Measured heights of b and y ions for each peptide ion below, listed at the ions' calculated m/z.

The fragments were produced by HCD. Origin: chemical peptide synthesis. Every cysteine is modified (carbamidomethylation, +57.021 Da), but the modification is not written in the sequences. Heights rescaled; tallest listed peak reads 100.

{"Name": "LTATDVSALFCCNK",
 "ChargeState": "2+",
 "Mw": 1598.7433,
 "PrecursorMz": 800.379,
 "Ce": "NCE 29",
 "peak_mz": [147.113,215.139,261.156,421.186,502.251,581.217,728.285,841.370,912.407,999.439,1098.507,1213.534,1314.582,1385.619],
 "rel": [35,28,12,17,11,35,35,26,22,100,20,35,30,15],
 "ion": ["y1","b2","y2","y3","b5","y4","y5","y6","y7","y8","y9","y10","y11","y12"]}

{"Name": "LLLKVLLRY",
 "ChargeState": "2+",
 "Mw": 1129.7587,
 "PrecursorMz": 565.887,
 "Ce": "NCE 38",
 "peak_mz": [182.081,227.175,338.182,396.261,451.266,452.803,475.350,509.345,564.350,567.423,663.419,791.514,904.598,1017.682],
 "rel": [48,52,7,18,9,10,4,8,42,4,100,80,71,7],
 "ion": ["y1","b2","y2","y6++","y3","y7++","b8++","y8++","y4","b5","y5","y6","y7","y8"]}

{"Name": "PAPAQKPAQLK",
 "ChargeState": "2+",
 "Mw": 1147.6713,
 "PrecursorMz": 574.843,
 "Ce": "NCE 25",
 "peak_mz": [147.113,169.097,260.197,337.187,465.246,490.798,501.790,526.317,556.345,593.341,684.440,812.499,883.536,980.589,1002.573],
 "rel": [1,7,1,1,2,100,1,9,6,2,3,3,2,11,1],
 "ion": ["y1","b2","y2","b4","b5","y9++","b10++","y10++","y5","b6","y6","y7","y8","y9","b10"]}

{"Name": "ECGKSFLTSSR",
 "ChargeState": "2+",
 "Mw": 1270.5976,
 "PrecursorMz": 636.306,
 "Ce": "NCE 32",
 "peak_mz": [175.119,262.151,290.081,347.102,349.183,450.231,463.259,475.197,491.769,562.229,563.315,571.785,709.297,710.383,797.415,822.381,925.510,982.532],
 "rel": [9,4,15,3,14,33,8,3,13,5,28,37,1,38,100,1,10,38],
 "ion": ["y1","y2","b2","b3","y3","y4","y8++","b4","y9++","b5","y5","y10++","b6","y6","y7","b7","y8","y9"]}